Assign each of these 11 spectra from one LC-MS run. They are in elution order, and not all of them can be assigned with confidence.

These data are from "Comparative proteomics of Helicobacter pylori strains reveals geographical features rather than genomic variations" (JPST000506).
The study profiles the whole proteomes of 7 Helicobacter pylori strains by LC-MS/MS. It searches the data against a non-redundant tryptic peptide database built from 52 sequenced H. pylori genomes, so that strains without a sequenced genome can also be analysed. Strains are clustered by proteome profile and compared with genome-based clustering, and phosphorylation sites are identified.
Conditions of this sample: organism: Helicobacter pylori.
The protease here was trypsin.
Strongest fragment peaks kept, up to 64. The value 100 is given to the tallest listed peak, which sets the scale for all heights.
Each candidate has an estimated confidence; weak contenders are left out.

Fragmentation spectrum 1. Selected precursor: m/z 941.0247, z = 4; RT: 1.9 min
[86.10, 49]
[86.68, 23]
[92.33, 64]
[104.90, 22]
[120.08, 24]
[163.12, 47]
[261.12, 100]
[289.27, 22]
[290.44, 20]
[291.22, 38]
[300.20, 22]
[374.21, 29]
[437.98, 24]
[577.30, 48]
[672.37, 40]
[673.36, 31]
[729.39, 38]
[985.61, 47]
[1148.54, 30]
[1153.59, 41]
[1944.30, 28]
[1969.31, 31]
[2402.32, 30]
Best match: not identified

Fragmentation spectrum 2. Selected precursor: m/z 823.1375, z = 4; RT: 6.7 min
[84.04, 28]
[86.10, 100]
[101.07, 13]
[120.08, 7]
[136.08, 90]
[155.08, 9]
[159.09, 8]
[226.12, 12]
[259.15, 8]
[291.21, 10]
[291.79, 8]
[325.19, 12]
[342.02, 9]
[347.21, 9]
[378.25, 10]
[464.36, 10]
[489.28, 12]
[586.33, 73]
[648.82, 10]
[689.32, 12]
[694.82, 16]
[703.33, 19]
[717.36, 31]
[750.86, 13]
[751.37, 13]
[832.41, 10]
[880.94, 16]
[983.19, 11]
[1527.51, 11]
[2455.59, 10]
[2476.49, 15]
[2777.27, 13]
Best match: [+144.1021]-YAPDEVHTFNSLLQYYDGEADMPGGLSR
Est. probability: 60%
Identified fragments:
- Imm-L/I, 86.10
- Imm-Y, 136.08
- y6, 586.33
- Imm-E-H2O, 84.04
- b11(2+), 703.33
- b11-NH3(2+), 694.82
- Imm-Q, 101.07
- PGGL internal, 325.19
- y5, 489.28
- PG internal, 155.08
- Imm-F, 120.08

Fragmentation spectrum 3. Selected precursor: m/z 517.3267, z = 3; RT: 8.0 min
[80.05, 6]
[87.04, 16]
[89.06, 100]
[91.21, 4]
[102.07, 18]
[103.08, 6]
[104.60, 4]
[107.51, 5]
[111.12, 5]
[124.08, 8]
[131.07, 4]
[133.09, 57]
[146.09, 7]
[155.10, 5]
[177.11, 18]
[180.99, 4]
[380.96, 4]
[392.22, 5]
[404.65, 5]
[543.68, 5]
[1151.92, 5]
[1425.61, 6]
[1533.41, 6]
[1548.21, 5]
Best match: no reliable match

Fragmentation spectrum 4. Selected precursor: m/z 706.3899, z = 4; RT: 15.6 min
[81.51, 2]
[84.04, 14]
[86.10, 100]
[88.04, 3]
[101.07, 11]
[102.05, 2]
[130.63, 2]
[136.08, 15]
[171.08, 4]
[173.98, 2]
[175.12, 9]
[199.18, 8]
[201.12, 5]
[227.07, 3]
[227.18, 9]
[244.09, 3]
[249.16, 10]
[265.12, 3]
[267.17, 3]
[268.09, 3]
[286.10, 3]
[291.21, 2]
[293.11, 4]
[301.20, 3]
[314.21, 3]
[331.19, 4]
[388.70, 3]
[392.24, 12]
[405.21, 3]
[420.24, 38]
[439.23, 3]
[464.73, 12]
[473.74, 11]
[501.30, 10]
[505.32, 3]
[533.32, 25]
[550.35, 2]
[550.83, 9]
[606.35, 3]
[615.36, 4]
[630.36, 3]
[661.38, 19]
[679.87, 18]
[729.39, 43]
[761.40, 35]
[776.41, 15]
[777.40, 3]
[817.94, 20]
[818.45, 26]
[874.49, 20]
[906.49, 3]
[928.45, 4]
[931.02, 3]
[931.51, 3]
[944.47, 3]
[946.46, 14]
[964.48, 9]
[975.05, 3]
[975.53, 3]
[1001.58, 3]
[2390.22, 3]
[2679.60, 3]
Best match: [+144.1021]-FQLQDIM[+15.9949]MDFK[+144.1021]GPVPAGLLIER
Est. probability: 40%
Runners-up: [+144.1021]-FQLQDIMM[+15.9949]DFK[+144.1021]GPVPAGLLIER (35%)
Identified fragments, assuming the first:
- Imm-L/I, 86.10
- b2, 420.24
- b3, 533.32
- b4, 661.38
- b5, 776.41
- Imm-E-H2O, 84.04
- a2, 392.24
- Imm-Q, 101.07
- y1, 175.12
- a3, 505.32
- Imm-D, 88.04
- Imm-E, 102.05

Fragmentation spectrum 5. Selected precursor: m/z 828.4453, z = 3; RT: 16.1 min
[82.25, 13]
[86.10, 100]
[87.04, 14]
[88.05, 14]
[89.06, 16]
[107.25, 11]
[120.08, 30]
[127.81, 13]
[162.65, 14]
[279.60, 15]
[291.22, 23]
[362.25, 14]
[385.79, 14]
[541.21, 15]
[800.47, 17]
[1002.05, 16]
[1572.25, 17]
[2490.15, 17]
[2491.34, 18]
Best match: no confident match

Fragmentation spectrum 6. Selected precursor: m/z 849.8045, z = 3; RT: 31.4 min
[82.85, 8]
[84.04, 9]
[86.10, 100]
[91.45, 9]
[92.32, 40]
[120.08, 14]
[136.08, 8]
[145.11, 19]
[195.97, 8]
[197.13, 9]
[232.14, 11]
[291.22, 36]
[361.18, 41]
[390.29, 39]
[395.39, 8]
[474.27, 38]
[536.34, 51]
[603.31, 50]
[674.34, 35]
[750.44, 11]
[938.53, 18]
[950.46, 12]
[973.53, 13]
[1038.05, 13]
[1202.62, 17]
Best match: [+144.1021]-SELEAFEVALENVRPTVEVK[+144.1021]
Est. probability: 90%
Chemical formula: C108[13C]6H187N27[15N]2O36; Theoretical neutral mass: 2546.3836 Da; Precursor error: +3.2 ppm; Residues whose order the peaks leave open: F6-E7, V8-N12, V13-E18
Identified fragments:
- Imm-L/I, 86.10
- y8(2+), 536.34
- b4, 603.31
- b2, 361.18
- y2, 390.29
- b3, 474.27
- y1, 291.22
- b5, 674.34
- Imm-F, 120.08
- b7, 950.46
- b1, 232.14
- Imm-E-H2O, 84.04

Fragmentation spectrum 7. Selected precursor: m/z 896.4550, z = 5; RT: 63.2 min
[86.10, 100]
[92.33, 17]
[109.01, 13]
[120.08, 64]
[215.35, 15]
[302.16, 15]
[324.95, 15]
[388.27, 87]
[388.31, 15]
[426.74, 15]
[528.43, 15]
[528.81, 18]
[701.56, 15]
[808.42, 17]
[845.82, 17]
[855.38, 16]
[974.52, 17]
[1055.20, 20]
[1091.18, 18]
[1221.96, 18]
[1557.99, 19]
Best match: no confident match

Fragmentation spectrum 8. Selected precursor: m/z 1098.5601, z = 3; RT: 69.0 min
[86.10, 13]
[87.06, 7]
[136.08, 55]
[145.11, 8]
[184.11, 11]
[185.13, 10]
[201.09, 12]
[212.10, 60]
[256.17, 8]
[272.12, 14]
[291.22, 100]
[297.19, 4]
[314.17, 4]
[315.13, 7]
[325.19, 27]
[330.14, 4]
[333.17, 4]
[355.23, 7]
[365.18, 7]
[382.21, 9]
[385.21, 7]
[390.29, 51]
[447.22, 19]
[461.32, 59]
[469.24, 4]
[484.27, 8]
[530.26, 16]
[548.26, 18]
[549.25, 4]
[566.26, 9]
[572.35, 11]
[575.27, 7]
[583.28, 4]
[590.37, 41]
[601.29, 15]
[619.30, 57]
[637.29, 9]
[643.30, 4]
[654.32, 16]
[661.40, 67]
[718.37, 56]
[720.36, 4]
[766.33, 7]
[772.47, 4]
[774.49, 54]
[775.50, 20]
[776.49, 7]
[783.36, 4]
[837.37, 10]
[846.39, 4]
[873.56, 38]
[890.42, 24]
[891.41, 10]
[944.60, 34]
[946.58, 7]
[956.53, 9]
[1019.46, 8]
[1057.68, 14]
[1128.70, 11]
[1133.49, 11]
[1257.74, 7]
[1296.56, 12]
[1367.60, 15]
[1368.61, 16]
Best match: [+144.1021]-GMNTAVGDEGGYAP[+15.9949]NLGSNAEALAVIAEAVK[+144.1021]
Est. probability: 99%
Chemical formula: C135[13C]6H229N37[15N]2O49S; Theoretical neutral mass: 3292.6489 Da; Precursor error: +2.9 ppm; Residues whose order the peaks leave open: G1-M2, G7-D8, P14-A20
Identified fragments:
- y1, 291.22
- y5, 661.40
- y3, 461.32
- b5, 619.30
- b6, 718.37
- Imm-Y, 136.08
- y6, 774.49
- y2, 390.29
- y4, 590.37
- y7, 873.56
- y8, 944.60
- b8, 890.42
- b3, 447.22
- b4, 548.26
- b13+i, 1368.61
- b4-H2O, 530.26
- b13, 1367.60
- b5-H2O, 601.29
- VGD internal, 272.12
- y9, 1057.68
- Imm-L/I, 86.10
- b12, 1296.56
- AE internal, 201.09
- y10, 1128.70
- b11, 1133.49
- y4-H2O, 572.35
- AL internal, 185.13
- b9, 1019.46
- ALA internal, 256.17
- ALAV internal, 355.23
- AEAL internal, 385.21
- Imm-N, 87.06
- NAE internal, 315.13
- y11, 1257.74
- b2, 333.17
- EAL internal, 314.17

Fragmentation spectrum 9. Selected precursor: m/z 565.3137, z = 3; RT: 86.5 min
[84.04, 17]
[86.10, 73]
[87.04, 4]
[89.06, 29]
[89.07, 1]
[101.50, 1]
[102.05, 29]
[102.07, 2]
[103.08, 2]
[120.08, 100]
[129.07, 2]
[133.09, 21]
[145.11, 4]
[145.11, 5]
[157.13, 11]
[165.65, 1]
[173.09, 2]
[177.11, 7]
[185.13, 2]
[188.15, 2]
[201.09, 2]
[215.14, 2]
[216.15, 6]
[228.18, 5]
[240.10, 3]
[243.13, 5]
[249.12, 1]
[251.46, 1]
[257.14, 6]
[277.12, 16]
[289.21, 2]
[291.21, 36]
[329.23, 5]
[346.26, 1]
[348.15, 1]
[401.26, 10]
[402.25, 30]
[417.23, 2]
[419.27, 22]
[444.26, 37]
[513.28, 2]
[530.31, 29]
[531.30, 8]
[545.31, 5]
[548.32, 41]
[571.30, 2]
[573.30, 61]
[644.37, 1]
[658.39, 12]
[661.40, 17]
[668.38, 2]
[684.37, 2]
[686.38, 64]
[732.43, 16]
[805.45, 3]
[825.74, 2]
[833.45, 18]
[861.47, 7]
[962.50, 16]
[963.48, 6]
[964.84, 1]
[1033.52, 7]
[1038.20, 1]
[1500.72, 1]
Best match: [+144.1021]-ALDELFEAIEQK[+144.1021]
Est. probability: 99%
Chemical formula: C71[13C]6H124N16[15N]2O24; Theoretical neutral mass: 1692.9178 Da; Precursor error: +0.9 ppm; Residues whose order the peaks leave open: none
Identified fragments:
- Imm-F, 120.08
- Imm-L/I, 86.10
- b5, 686.38
- b4, 573.30
- y3, 548.32
- b3, 444.26
- y1, 291.21
- y2-NH3, 402.25
- Imm-E, 102.05
- y3-H2O, 530.31
- y2, 419.27
- b6, 833.45
- y4, 661.40
- Imm-E-H2O, 84.04
- FE internal, 277.12
- y5, 732.43
- b7, 962.50
- a5, 658.39
- AI-CO internal, 157.13
- y2-H2O, 401.26
- y6, 861.47
- b1, 216.15
- b2, 329.23
- EL internal, 243.13
- a4, 545.31
- EA internal, 201.09
- EL-CO internal, 215.14
- AI internal, 185.13
- b5-H2O, 668.38
- a1, 188.15
- EA-CO internal, 173.09
- FE-CO internal, 249.12
- FEA internal, 348.15
- y4-NH3, 644.37

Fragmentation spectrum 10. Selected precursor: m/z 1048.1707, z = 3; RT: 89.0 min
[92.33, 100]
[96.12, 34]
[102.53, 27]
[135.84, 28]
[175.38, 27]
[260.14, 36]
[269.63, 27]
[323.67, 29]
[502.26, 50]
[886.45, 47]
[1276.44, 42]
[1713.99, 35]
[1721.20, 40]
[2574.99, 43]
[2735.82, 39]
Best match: [+144.1021]-DLEFTIYDDDDVSPFLEGLEERPQR
Est. probability: 60%
Identified fragments:
- b3, 502.26
- y15(2+), 886.45
- b1, 260.14

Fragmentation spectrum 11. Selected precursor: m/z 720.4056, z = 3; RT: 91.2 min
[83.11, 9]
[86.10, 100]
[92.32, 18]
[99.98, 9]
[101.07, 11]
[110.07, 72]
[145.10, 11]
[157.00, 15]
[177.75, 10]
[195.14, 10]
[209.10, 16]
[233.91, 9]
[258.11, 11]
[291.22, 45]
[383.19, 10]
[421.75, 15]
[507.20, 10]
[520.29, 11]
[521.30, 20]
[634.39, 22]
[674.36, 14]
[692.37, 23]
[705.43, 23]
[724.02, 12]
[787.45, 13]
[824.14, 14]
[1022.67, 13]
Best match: [+144.1021]-VEFATLQEALAHALTEK[+144.1021]
Est. probability: 90%
Chemical formula: C92[13C]6H159N23[15N]2O29; Theoretical neutral mass: 2158.1878 Da; Precursor error: +3.3 ppm; Residues whose order the peaks leave open: V1-F3, A4-T5, L6-A11, T15-E16
Identified fragments:
- Imm-L/I, 86.10
- Imm-H, 110.07
- y1, 291.22
- b5, 692.37
- y5, 705.43
- y4, 634.39
- y3, 521.30
- AH internal, 209.10
- y6(2+), 421.75
- b5-H2O, 674.36
- b6-H2O, 787.45
- Imm-Q, 101.07
- b3, 520.29
- QE internal, 258.11